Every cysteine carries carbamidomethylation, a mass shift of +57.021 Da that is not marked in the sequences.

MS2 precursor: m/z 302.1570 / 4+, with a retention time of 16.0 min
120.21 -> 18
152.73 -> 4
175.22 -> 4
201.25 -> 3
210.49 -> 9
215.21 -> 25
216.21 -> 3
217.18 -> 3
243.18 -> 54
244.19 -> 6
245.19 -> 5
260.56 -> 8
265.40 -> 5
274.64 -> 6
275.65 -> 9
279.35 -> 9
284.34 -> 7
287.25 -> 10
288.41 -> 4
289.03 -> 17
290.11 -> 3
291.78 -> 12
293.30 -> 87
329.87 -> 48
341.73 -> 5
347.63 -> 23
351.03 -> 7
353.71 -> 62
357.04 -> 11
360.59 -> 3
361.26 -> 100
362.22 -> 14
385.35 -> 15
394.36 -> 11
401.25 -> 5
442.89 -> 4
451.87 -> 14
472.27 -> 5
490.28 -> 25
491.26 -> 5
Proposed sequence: FRDETRPER
Assignment confidence: 0.99
PTMs: none
Elemental formula: C50H80N18O17
Precursor mass error: +3.3 ppm
Matched intensity: 29%
Cleavages seen: 4 of 8
Neutral mass: 1204.599 Da
Order not shown by the fragments: R2-E4, R6-E8
Peak annotations:
120.21,F immonium
175.22,y1
274.64,b4++
279.35,y4++
287.25,b2-NH3 or y2-NH3
329.87,y5++
353.71,y8+++
385.35,y6-H2O++
394.36,y6++ or b6-H2O++
451.87,y7++ or b7++

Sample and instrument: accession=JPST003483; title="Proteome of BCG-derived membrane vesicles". The sample analysed here came from Mycobacterium tuberculosis variant bovis BCG. Conditions of this sample: strain: BCG; material: membrane vesicles; extract: SDS-PAGE in-gel tryptic digest. Proteins were digested with trypsin. MS instrument: LTQ Orbitrap Velos Pro. The fragment scans are low resolution (about ±0.5 m/z).